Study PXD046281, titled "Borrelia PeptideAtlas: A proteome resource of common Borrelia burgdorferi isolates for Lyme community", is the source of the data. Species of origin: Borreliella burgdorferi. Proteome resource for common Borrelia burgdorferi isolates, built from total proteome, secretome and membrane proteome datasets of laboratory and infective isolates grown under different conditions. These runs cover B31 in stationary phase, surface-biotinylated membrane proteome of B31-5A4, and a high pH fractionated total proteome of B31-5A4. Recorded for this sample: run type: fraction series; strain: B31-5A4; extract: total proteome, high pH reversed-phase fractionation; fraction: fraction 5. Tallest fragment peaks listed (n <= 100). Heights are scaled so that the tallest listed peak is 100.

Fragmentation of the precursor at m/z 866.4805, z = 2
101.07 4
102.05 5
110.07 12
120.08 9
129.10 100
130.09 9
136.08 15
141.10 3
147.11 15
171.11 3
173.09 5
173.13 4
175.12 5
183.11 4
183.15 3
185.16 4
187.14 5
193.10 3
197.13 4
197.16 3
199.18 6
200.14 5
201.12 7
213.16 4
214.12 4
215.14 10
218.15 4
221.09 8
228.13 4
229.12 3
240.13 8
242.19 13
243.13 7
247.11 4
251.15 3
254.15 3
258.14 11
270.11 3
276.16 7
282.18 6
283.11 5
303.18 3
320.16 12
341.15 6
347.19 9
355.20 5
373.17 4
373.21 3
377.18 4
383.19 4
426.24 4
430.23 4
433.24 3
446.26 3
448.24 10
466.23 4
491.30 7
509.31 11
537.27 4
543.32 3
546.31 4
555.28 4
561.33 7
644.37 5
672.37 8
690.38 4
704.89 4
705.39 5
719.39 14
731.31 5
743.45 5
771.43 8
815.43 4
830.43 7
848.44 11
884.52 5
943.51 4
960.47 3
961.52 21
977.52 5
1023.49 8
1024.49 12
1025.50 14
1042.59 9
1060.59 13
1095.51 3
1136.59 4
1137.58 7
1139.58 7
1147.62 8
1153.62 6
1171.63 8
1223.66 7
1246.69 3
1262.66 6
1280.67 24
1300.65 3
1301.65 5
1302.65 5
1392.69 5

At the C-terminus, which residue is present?
Lysine (K)

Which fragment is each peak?
Imm-E = 102.05; y(1)-18 = 129.10; y(1)-17 = 130.09; Imm-Y = 136.08; y(1) = 147.11; a(2) = 183.11; b(2)-18 = 193.10; y(2)-18 = 258.14; y(2) = 276.16; int(GYV) = 320.16; y(3) = 347.19; int(GTLT) = 373.21; y(4)-18 = 430.23; int(GYVL) = 433.24; y(4) = 448.24; b(5)-18 = 491.30; b(5) = 509.31; y(5)-18 = 543.32; y(5) = 561.33; a(6) = 644.37; b(6) = 672.37; y(13)(2+) = 704.89; y(13)(2+) M+1 = 705.39; y(7) = 719.39; a(7) = 743.45; b(7) = 771.43; y(8)-18 = 830.43; y(8) = 848.44; b(8) = 884.52; y(9)-18 = 943.51; y(9) = 961.52; y(10)-18 = 1042.59; y(10) = 1060.59; b(11)-18 = 1153.62; b(11) = 1171.63; y(11) = 1223.66; y(12)-18 = 1262.66; y(12) = 1280.67

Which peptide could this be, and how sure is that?
[Glu->pyro-Glu]-EVLKGYVLEGTLTAEK
ID confidence: 99%

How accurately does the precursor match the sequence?
The error is +0.6 ppm relative to the theoretical m/z of 866.4800.

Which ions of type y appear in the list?
y1, y2, y3, y4, y5, y7, y8, y9, y10, y11, y12 and y13.

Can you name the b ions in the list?
b5, b6, b7, b8 and b11.

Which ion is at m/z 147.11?
The ion at m/z 147.11 is y(1), corresponding to the last residue (K), charge 1+.